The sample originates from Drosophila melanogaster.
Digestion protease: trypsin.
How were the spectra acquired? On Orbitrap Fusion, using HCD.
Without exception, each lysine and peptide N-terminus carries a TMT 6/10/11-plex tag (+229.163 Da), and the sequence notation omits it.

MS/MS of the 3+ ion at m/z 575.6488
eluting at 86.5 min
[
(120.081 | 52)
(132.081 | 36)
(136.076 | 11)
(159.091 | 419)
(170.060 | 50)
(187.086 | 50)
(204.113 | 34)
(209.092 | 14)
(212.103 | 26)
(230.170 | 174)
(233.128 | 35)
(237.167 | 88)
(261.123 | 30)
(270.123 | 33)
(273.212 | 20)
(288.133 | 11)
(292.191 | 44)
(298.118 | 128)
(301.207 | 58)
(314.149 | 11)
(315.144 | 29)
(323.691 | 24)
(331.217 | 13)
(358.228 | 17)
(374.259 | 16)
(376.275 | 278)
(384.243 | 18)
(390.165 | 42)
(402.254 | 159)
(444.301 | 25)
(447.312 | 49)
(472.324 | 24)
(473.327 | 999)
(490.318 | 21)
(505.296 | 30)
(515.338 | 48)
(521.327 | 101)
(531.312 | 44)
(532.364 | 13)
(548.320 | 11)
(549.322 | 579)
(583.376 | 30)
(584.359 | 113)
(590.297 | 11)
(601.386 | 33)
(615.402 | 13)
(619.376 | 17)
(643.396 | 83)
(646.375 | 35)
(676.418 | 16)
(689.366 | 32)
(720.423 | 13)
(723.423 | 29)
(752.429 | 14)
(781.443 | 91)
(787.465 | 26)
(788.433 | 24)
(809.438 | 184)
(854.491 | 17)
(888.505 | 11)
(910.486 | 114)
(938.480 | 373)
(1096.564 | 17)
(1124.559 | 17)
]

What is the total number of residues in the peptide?
Its length is 10 residues.

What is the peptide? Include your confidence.
ATFPYEWQPK
Estimated probability: 99%
Alternative assignments: none in contention

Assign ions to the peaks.
y1 (376.275), y2 (473.327), y2^2 (237.167), y3 (601.386), y4 (787.465), b1 (301.207), b2 (402.254), b3 (549.322), b4 (646.375), b5 (809.438), b6 (938.480), b7 (1124.559), y3-H2O (583.376), y3-NH3 (584.359), b2-H2O (384.243), b3-H2O (531.312), a1 (273.212), a2 (374.259), a3 (521.327), a5 (781.443), a6 (910.486), a7 (1096.564), PY-CO internal (233.128), PY internal (261.123), WQ internal (315.144), PYE internal (390.165), imm. F (120.081), imm. Y (136.076), imm. W (159.091), intact tag (230.170)

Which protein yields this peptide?
Neutral ceramidase (CDase, Q9VA70), residues 441 to 450.

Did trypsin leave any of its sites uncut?
None were missed.

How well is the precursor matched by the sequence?
From the calculated m/z, 575.6519, an error of -5.4 ppm follows.